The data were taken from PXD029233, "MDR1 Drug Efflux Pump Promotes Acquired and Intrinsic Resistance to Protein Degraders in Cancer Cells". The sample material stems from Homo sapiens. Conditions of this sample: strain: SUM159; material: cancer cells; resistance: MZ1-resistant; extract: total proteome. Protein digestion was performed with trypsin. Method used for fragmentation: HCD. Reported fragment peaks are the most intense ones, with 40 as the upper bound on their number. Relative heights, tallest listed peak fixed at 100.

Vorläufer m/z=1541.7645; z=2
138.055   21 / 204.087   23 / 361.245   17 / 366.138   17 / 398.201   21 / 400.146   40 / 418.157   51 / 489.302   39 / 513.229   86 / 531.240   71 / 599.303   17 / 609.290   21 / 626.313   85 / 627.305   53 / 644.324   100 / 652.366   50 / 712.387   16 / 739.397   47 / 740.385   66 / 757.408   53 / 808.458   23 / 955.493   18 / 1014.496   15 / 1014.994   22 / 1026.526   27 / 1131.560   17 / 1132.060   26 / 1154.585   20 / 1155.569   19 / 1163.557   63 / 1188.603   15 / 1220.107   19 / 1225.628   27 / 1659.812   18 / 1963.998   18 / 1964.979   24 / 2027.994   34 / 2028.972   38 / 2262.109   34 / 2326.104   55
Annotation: 361.245 is y3, 400.146 is b4-H2O, 418.157 is b4, 489.302 is y5, 513.229 is b5-H2O, 531.240 is b5, 626.313 is b6-H2O, 627.305 is b6-NH3, 644.324 is b6, 652.366 is y6, 739.397 is b7-H2O, 740.385 is b7-NH3, 757.408 is b7, 808.458 is y8, 955.493 is y9, 1014.496 is y20++, 1014.994 is y20++ 13C, 1026.526 is y10, 1131.560 is y23-CH4SO++, 1132.060 is y23-CH4SO++ 13C, 1154.585 is y11, 1163.557 is y23++, 1220.107 is y24++, 1225.628 is y12, 1659.812 is y16, 2027.994 is y20, 2262.109 is y23-CH4SO, 2326.104 is y23
Proposed sequence: DSNTILLPSNPGDVTSM[Oxidation]VAQAM[Oxidation]GVYGALTK
Confidence in the match: fairly confident
Modified residues: oxidation on M17 and oxidation on M22 | Intensity explained: 82% | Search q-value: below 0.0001 | Source protein: Stomatin-like protein 2, mitochondrial (STOML2, Q9UJZ1) | Species: Homo sapiens | Measured neutral mass: 3081.514 Da